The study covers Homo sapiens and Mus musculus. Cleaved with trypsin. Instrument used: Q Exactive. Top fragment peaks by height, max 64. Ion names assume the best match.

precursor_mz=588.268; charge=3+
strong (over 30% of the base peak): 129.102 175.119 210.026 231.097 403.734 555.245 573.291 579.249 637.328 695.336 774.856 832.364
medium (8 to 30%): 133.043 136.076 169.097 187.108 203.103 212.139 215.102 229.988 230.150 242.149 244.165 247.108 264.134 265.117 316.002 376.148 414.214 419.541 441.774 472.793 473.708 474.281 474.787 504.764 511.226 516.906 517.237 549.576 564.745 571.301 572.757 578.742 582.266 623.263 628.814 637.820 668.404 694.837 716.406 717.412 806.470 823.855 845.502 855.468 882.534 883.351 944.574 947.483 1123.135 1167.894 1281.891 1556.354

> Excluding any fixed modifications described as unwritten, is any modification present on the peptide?
Yes, it carries carbamidomethylation on C3.

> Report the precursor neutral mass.
It comes to 1761.782 Da, via (m/z − 1.00728) × 3.

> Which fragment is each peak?
832.364 = y13++, 774.856 = y12++, 175.119 = y1, 403.734 = y6++, 555.245 = y13+++, 637.328 = y10++, 695.336 = y11++ isotope, 573.291 = y9++, 694.837 = y11++, 517.237 = y12+++ isotope, 516.906 = y12+++, 133.043 = imm(C(cam)), 823.855 = y13-NH3++, 582.266 = p-H2O+++, 504.764 = y8++, 187.108 = a2, 628.814 = y10-NH3++, 215.102 = b2, 136.076 = imm(Y), 806.470 = y6

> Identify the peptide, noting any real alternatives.
VDC(+57.02)DQHSDIAQRYR [confident, 99%]